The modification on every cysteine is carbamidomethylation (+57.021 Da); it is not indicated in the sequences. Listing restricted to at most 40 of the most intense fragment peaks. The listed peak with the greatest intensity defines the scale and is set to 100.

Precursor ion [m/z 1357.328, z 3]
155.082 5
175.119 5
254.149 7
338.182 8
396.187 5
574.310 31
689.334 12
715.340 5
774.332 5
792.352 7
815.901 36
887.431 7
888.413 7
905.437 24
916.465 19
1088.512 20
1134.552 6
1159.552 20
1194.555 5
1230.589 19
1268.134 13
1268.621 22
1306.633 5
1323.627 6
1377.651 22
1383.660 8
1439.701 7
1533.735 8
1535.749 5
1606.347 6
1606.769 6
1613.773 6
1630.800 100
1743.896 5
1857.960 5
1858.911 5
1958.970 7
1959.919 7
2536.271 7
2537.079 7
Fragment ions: {"155.082": "internal-PG", "175.119": "y1", "254.149": "internal-PGV", "338.182": "y2", "574.310": "y4", "689.334": "y5", "815.901": "y15 2+", "916.465": "y7", "1088.512": "y9", "1159.552": "y10", "1230.589": "y11", "1268.134": "y23 2+", "1306.633": "b12", "1323.627": "y24-NH3 2+", "1377.651": "y12", "1533.735": "y14", "1535.749": "b14", "1613.773": "y15-NH3", "1630.800": "y15", "1743.896": "y16", "1958.970": "y18"}
Proposed peptides:
#1 GVLDMNETGYLITQPNTTYTNIPGVFAAGDVQDHVYR (fairly confident, 90%)
Modifications: none
Molecular formula: C180H273N47O59S
Monoisotopic mass: 4068.9527 Da
Share of listed intensity explained: 70%
Bond coverage: 15 of 36
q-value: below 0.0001
Protein: Thioredoxin reductase (B9G79_16505, A0A1Z3NC99)
Residues: 252-288
Taxon: Bdellovibrio bacteriovorus
Neutral mass: 4068.962 Da
Order not shown by the fragments: G1-I12, T13-Q14, P15-Y19, T20-N21, G24-V25, G29-D30, V31-Q32, H34-V35

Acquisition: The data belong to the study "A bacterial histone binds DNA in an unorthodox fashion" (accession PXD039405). Sample conditions: organism: Bdellovibrio bacteriovorus; material: cells; extract: whole cell extract; method: Q Exactive, HCD, 120 min gradient. Digestion enzyme: trypsin. Fragmentation used: HCD.